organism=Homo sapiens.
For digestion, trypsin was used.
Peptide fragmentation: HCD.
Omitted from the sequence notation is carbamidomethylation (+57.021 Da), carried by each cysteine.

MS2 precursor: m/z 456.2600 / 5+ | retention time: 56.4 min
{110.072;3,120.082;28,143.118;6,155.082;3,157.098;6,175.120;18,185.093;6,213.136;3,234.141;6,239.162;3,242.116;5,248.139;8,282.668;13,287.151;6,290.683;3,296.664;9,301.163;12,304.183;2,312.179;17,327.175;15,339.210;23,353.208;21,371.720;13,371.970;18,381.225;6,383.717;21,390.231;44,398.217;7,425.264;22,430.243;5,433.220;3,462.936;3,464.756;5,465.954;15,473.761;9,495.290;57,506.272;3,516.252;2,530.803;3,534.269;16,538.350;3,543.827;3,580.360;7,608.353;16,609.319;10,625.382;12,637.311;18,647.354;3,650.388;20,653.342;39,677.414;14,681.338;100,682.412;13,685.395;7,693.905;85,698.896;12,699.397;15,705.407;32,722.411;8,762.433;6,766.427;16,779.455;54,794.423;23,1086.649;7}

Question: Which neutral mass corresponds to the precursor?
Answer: 2276.264 Da, obtained as 5 × (m/z − 1.00728).

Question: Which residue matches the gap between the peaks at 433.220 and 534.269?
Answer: The match is threonine (T): gap 101.049, residue mass 101.048.

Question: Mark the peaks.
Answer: 175.12 = y_1, 312.18 = y_2, 425.26 = y_3, 213.14 = y_3^2, 538.35 = y_4, 625.38 = y_5, 779.46 = y_7, 390.23 = y_7^2, 1086.65 = y_10, 543.83 = y_10^2, 650.39 = y_12^2, 693.91 = y_13^2, 462.94 = y_13^3, 433.22 = b_3, 534.27 = b_4, 681.34 = b_5, 794.42 = b_6, 608.35 = y_5-NH3, 762.43 = y_7-NH3, 381.23 = y_7-H2O^2, 685.40 = y_13-NH3^2, 287.15 = b_2-NH3, 506.27 = a_4, 653.34 = a_5, 766.43 = a_6, 155.08 = int(PG), 157.10 = int(PS-CO), 185.09 = int(PS), 242.12 = int(PSG), 301.16 = int(SGR), 398.22 = int(PSGR), 110.07 = Imm-H, 120.08 = Imm-F

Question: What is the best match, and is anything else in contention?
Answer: FRETFLPSGRPPLPGSLLHR
Probability: 0.99
Close rivals: none found

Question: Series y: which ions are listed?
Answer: y1, y2, y3, y4, y5, y7, y10, y12 and y13.

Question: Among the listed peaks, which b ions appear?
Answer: b3, b4, b5 and b6.

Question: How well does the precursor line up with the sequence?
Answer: Since the calculated m/z is 456.2581, the error works out to +4.1 ppm.